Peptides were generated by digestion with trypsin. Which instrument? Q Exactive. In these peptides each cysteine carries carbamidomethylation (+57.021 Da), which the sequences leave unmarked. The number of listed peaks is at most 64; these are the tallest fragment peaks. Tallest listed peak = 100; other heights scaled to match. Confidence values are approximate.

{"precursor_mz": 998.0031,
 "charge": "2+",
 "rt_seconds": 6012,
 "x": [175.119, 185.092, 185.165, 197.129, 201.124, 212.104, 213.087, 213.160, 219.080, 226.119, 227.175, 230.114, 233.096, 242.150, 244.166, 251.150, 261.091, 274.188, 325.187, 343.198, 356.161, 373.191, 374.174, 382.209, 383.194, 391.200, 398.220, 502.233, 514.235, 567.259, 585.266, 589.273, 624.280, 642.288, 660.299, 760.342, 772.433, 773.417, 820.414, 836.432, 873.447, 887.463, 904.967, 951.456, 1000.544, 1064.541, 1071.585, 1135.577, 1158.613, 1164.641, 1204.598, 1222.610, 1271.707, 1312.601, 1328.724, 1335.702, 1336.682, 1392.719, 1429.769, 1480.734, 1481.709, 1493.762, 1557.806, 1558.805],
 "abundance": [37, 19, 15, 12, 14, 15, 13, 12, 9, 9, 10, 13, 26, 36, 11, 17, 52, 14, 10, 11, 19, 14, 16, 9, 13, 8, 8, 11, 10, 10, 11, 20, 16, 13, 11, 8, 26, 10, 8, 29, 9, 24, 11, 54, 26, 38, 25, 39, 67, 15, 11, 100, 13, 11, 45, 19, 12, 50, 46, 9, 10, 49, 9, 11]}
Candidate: no confident match